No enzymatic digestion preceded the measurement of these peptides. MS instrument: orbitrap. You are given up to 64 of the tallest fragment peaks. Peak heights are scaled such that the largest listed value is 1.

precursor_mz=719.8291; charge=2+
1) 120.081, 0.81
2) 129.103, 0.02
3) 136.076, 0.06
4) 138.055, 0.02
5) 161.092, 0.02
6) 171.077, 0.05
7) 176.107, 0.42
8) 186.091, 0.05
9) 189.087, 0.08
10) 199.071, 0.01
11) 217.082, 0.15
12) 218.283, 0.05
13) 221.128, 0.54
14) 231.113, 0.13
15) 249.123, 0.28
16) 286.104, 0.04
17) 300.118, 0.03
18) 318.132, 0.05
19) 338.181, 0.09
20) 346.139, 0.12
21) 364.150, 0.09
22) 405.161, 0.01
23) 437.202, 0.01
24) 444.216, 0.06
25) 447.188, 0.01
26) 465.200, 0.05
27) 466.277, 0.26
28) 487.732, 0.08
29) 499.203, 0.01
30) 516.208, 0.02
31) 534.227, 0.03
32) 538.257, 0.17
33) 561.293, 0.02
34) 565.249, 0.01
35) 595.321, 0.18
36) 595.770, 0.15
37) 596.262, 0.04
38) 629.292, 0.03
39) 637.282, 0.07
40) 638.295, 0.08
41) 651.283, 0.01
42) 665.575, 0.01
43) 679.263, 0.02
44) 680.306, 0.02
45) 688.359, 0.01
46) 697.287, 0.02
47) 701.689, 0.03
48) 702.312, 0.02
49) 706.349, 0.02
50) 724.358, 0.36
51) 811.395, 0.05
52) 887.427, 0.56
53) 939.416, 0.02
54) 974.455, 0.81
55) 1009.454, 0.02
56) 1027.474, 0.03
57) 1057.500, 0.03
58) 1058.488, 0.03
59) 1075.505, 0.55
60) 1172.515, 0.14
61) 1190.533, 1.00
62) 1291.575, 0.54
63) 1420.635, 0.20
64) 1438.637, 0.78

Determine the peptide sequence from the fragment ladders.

The neutral mass calculated from the precursor m/z 719.8291 and charge 2+ is 1437.644 Da.

y ladder, starting at 19.018 for water plus a proton, read from the C-terminus:
y2 338.181: +319.163 = possibly R + Y (order not shown)
y3 466.277: +128.096 = K
y4 595.321: +129.044 = E
y5 724.358: +129.037 = E
y6 887.427: +163.069 = Y
y7 974.455: +87.028 = S
y8 1075.505: +101.050 = T
y9 1190.533: +115.028 = D
y10 1291.575: +101.042 = T
Delta (MH+ - last y): 147.08 = F

The b series is read from the N-terminus and starts from a proton (1.007):
b2 249.123: +248.116 = possibly F + T (order not shown)
b3 364.150: +115.027 = D
b4 465.200: +101.050 = T

Reading, N- to C-terminus: FTDTSYEEK{319.163} (unresolved stretches are given as masses).

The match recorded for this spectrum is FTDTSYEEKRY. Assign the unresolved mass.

Gap 319.163 -> RY (319.164)
The whole peptide comes to 1437.641 Da, against 1437.644 measured.

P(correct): 99%
Identified fragments: y9 = 1190.53; y7 = 974.46; immonium F = 120.08; y6 = 887.43; y8 = 1075.51; y10 = 1291.58; a2 = 221.13; y5 = 724.36; b2 = 249.12; y3 = 466.28; y4 = 595.32; y8^2 = 538.26; int(TD) = 217.08; y9^2 = 595.77; y9-18 = 1172.52; b2-18 = 231.11; b3-18 = 346.14; b3 = 364.15; y2 = 338.18; y7^2 = 487.73; int(TS) = 189.09; y10-18^2 = 637.28; immonium Y = 136.08; y6^2 = 444.22; int(TS-18) = 171.08; b4 = 465.20; int(TDT) = 318.13; int(TDT-18) = 300.12; y8-18 = 1057.50; y8-17 = 1058.49; b10^2 = 629.29; b6-18 = 697.29; y5-18 = 706.35; int(TS-28) = 161.09; int(TDTS) = 405.16; int(TD-18) = 199.07; a4 = 437.20; b4-18 = 447.19